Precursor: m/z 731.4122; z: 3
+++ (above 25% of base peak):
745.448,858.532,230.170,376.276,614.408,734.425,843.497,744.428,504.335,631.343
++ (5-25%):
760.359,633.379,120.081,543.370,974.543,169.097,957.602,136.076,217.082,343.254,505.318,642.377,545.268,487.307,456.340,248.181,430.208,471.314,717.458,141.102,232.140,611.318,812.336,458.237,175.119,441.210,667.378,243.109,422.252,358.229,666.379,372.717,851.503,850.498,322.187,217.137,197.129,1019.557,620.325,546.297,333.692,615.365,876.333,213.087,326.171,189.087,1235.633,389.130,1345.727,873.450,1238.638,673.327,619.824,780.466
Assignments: {"189.087": "int(SE-CO)", "217.082": "int(SE)", "230.170": "intact tag", "343.254": "b1", "376.276": "y1", "389.130": "int(SEGD)", "456.340": "b2", "487.307": "y2-NH3", "504.335": "y2", "543.370": "b3", "614.408": "b4", "615.365": "y3-H2O", "633.379": "y3", "717.458": "a5", "734.425": "y4", "745.448": "b5", "858.532": "b6", "957.602": "b7", "1019.557": "y7", "1235.633": "y9", "1345.727": "b11"}
Best candidate: [TMT6plex]-LLSAMLVSEGDLTEQK[TMT6plex]
Confidence: 99%
Calculated monoisotopic mass: 2191.2176 Da
Precursor error: -1.3 ppm
Matched intensity: 53%
Bond coverage: 13 of 15
From protein: Sister chromatid cohesion protein PDS5 homolog A (PDS5A, Q29RF7)
Position in protein: 863-878
Organism: Homo sapiens

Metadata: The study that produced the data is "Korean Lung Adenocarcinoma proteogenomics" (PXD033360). The sample originates from Homo sapiens. The sample: material: lung tissue; clinical group: never-smoker lung adenocarcinoma without EGFR or ALK alteration; extract: tryptic peptides, high-pH reversed-phase fraction, global proteome; fraction: 13. Peptides were produced with trypsin as the protease. Acquisition: HCD on Q Exactive.